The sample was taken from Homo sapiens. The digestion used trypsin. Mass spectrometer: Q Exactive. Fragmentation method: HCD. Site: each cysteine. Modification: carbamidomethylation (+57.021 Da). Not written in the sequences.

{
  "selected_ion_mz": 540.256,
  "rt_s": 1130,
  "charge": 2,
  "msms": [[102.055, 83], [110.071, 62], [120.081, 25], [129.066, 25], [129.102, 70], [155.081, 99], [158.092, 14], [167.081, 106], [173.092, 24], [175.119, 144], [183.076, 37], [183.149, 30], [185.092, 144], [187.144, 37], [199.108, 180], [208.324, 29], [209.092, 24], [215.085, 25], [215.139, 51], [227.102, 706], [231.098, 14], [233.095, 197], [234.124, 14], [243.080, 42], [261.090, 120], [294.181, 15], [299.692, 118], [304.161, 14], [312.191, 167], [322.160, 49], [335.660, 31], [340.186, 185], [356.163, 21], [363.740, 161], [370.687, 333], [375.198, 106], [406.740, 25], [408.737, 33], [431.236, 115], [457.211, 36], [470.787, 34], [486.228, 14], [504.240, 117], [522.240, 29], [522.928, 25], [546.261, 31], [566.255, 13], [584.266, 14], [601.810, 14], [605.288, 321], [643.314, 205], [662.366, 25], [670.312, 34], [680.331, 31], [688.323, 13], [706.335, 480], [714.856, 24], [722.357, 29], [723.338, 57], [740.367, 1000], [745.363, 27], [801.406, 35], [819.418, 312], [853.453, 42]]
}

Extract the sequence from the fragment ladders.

Precursor at m/z 540.256 and 2+, hence neutral mass 1078.497 Da.

y series (read from the C-terminus; start 19.018, water plus a proton):
y1 175.119: +156.101 = R
y2 304.161: +129.042 = E
y3 375.198: +71.037 = A
y4 504.240: +129.042 = a mass that would fit E
y5 605.288: +101.048 = T
y6 706.335: +101.047 = T
y7 819.418: +113.083 = L/I
From: last y ion; to: whole peptide (MH+); difference: 260.09 = a gap that may be E + M (this step gives no order)

Sequence with mass gaps: [260.09]LTT[129.042]AER. Read L as L or I.

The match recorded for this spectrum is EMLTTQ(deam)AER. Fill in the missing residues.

The gap of 260.09 is EM, calculated 260.083.
The gap of 129.042 is Q(deam), calculated 129.043.
Its calculated mass is 1078.496 Da, and the precursor gives 1078.497.

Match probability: 99%
Ions assigned: 102.055 a1 | 158.092 y1-NH3 | 175.119 y1 | 233.095 a2 | 243.080 b2-H2O | 261.090 b2 | 304.161 y2 | 356.163 b3-H2O | 375.198 y3 | 457.211 b4-H2O | 486.228 y4-H2O | 504.240 y4 | 605.288 y5 | 688.323 y6-H2O | 706.335 y6 | 801.406 y7-H2O | 819.418 y7